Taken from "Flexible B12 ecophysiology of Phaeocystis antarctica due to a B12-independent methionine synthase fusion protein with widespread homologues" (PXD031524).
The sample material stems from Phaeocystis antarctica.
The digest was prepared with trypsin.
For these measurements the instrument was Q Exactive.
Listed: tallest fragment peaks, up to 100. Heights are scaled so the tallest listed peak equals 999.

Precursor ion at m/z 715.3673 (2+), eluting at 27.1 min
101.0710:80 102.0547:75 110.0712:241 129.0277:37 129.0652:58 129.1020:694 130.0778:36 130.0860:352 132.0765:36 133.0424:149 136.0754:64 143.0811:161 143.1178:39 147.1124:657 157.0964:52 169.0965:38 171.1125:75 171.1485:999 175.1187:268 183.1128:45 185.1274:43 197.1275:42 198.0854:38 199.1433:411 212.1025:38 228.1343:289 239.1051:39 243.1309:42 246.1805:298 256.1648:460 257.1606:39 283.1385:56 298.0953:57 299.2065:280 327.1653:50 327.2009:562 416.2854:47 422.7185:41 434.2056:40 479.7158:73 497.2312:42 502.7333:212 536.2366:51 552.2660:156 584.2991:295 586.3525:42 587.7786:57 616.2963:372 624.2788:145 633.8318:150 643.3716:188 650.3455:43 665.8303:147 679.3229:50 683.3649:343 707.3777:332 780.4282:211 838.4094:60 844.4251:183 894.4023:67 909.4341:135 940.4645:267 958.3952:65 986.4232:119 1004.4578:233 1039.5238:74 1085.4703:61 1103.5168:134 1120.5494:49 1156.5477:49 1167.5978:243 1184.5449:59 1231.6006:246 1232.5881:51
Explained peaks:
147.1124	y1 +K
246.1805	y2 +V
416.2854	y4 +GL
650.3455	y6 +SM[Oxidation]
707.3777	y7 +G
844.4251	y8 +H
422.7185	y8^2
1004.4578	y9 +C[Carbamidomethyl]
502.7333	y9^2
1103.5168	y10 +V
552.2660	y10^2
587.7786	y11^2 +A
1231.6006	y12 +G
616.2963	y12^2
665.8303	y13^2 +V
199.1433	b2 +VV
256.1648	b3 +G
327.2009	b4 +A
434.2056	b9^2
536.2366	b11^2 +M[Oxidation]G
1184.5449	b12 +L
129.1020	y1-H2O
130.0860	y1-NH3
586.3525	y6-CH4SO
643.3716	y7-CH4SO
780.4282	y8-CH4SO
940.4645	y9-CH4SO
1039.5238	y10-CH4SO
1156.5477	y11-H2O
584.2991	y12-CH4SO^2
633.8318	y13-CH4SO^2
1120.5494	b12-CH4SO
171.1485	a2
299.2065	a4
683.3649	p-CH4SO^2
101.0710	internal GA-CO
129.0652	internal GA
143.1178	internal AV-CO
157.0964	internal VG
171.1125	internal AV
228.1343	internal VGA
298.0953	internal C[Carbamidomethyl]H
110.0712	immonium H
133.0424	immonium C(cam)
Suggested sequence: VVGAVC[Carbamidomethyl]HGSM[Oxidation]GLVK
Confidence in the match: 99%
Mods: carbamidomethylation on C6 and oxidation on M10
Calculated mass: 1428.7217 Da
Precursor mass error: -1.2 ppm
Bonds covered: 13 of 13
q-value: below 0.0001
Source protein: DJ-1/PfpI domain-containing protein (PANT1444_LOCUS17454, A0A7S0NBL2)
Residues: 145-158
Protein's organism: Phaeocystis antarctica
Neutral mass: 1428.720 Da